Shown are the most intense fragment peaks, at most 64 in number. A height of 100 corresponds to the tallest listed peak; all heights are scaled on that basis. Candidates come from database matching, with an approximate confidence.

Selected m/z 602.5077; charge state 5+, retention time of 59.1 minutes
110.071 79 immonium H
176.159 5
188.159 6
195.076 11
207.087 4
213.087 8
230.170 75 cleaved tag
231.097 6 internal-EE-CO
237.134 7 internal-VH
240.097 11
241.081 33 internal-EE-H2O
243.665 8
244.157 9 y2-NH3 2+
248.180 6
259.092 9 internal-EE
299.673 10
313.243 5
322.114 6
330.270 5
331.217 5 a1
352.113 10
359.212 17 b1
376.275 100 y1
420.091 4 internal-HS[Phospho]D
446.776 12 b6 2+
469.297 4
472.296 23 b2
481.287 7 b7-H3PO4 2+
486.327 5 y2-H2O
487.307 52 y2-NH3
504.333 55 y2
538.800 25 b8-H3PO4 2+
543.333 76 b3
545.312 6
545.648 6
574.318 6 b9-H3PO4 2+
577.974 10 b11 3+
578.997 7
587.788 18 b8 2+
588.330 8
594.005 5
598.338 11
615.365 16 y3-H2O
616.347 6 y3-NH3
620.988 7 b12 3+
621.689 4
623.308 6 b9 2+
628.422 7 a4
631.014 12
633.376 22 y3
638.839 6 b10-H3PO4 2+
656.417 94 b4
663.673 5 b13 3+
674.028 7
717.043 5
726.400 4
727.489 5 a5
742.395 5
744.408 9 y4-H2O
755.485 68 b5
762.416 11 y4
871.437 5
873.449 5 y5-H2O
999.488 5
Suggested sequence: [TMT6plex]-EIAIVHS[Phospho]DAEK[TMT6plex]EQEEEEQK[TMT6plex] (prob. 0.99)
Elemental formula: C117[13C]12H210N28[15N]3O48P; Calculated mass: 3007.4996 Da; Mass error: +0.8 ppm; Explained intensity: 83%; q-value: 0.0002; Protein match: Pinin (PNN, Q9H307); Residues: 341-359; Precursor neutral mass: 3007.502 Da; Order not fixed by the main ion series: S7-D8, E10-K11

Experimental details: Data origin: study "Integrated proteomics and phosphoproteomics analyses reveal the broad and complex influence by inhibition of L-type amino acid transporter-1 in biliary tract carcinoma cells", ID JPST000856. The sample material stems from Homo sapiens. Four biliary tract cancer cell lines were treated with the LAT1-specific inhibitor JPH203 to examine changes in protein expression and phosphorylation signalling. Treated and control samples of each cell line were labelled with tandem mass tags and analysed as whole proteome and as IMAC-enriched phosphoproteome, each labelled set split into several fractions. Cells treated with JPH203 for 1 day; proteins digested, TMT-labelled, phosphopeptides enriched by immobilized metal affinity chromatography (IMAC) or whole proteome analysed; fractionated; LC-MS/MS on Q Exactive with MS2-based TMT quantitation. Experimental condition: strain: KKU-213; material: biliary tract cancer cells; extract: IMAC phosphopeptide enrichment. The peptides come from proteins digested with trypsin. Instrument | Q Exactive.